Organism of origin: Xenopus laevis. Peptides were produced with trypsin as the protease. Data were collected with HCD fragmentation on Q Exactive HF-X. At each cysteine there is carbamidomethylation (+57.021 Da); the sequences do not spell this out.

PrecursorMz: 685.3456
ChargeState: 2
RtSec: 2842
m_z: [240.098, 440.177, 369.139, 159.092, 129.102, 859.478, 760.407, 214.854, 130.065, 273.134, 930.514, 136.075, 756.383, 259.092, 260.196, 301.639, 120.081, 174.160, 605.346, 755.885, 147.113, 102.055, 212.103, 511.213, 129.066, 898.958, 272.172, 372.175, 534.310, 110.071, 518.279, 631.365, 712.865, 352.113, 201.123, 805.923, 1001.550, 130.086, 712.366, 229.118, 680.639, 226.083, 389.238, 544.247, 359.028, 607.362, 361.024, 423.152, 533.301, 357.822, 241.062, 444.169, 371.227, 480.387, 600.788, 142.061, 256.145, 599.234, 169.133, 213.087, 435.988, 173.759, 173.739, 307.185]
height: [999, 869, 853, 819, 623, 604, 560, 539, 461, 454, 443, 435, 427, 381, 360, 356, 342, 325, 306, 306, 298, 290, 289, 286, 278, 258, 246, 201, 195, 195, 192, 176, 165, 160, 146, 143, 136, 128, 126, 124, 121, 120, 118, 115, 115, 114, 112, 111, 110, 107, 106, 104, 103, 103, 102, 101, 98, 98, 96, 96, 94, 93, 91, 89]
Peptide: (pyro)-QQEAAVELEELK
ID confidence: very high
Modified residues: cyclisation to pyroglutamate on the N-terminus; Molecular formula: C59H96N14O23; Intensity explained: 46%; Bond coverage: 10 of 11; Precursor neutral mass: 1368.677 Da
Fragment ions: imm E = 102.055, y(1)-H2O = 129.102, y(1)-NH3 = 130.086, y(1) = 147.113, a(2) = 212.103, b(2) = 240.098, y(2) = 260.196, b(3)-NH3 = 352.113, b(3) = 369.139, y(3)-H2O = 371.227, internal ELE = 372.175, y(3) = 389.238, b(4)-NH3 = 423.152, b(4) = 440.177, b(5) = 511.213, y(4) = 518.279, y(5) = 631.365, y(6) = 760.407, y(7) = 859.478, y(8) = 930.514, y(9) = 1001.550